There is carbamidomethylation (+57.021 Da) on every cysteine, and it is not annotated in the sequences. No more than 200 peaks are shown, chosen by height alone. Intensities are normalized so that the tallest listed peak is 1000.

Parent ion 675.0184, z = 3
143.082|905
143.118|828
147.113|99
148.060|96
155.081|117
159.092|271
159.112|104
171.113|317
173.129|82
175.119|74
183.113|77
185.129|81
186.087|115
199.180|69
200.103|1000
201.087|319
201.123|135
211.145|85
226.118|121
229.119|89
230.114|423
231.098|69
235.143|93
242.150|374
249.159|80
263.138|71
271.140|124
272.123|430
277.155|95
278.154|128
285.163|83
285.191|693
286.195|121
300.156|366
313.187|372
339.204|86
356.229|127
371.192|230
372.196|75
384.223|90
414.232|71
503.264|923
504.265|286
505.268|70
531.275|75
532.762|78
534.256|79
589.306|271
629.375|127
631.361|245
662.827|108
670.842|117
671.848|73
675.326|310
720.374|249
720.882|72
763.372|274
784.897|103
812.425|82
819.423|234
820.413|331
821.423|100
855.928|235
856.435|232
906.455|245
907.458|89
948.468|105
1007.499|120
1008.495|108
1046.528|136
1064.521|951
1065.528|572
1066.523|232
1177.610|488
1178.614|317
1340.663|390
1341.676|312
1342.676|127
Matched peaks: b2 = 143.082; GI-CO internal = 143.118; y1 = 147.113; GI internal = 171.113; IA internal = 185.129; b3 = 200.103; AE internal = 201.087; EV-CO internal = 201.123; PQ internal = 226.118; EV internal = 229.119; VY-CO internal = 235.143; AGI internal = 242.150; YL-CO internal = 249.159; VY internal = 263.138; AAE internal = 272.123; YL internal = 277.155; y2 = 278.154; a4 = 285.191; a4 M+1 = 286.195; AEV internal = 300.156; b4 = 313.187; a5 = 356.229; AAEV internal = 371.192; AAEV internal M+1 = 372.196; b5 = 384.223; y4 = 503.264; y4 M+1 = 504.265; EVYL internal = 505.268; y10++ = 532.762; y11++ = 589.306; y5 = 631.361; y12++ = 670.842; y13++ = 720.374; y13++ M+1 = 720.882; y14++ = 784.897; y7 = 819.423; y15++ = 820.413; y16++ = 855.928; y16++ M+1 = 856.435; y8 = 906.455; y8 M+1 = 907.458; y9 = 1007.499; y9 M+1 = 1008.495; y10 = 1064.521; y10 M+1 = 1065.528; y10 M+2 = 1066.523; y11 = 1177.610; y11 M+1 = 1178.614; y12 = 1340.663; y12 M+1 = 1341.676; y12 M+2 = 1342.676
ID: AAGIAAEVYLGTSGMKPQMK
Match probability: 99%
Close rivals: -
Modified residues: none
Elemental formula: C88H147N23O27S2
Bonds covered: 16 of 19
Protein match: Histidine--tRNA ligase (hisS, Q9A2P3)
Residues: 407-426
Measured neutral mass: 2022.033 Da
Residues the ladder does not order: G14-M15, P17-Q18

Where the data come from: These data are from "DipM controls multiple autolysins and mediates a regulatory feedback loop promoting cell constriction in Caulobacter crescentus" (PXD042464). The biological source of the sample is Caulobacter vibrioides. Formaldehyde-crosslinked cells grown in M2G with xylose were lysed (French press, Triton X-100), anti-FLAG magnetic bead pull-down, on-bead trypsin digestion, C18 cleanup, LC-MS/MS on Q Exactive Plus. Sample conditions: strain: NA1000 derivative; material: cells; extract: anti-FLAG co-immunoprecipitation after formaldehyde crosslinking. The peptides come from proteins digested with trypsin. Fragmentation was carried out by HCD, with Q Exactive Plus as the instrument.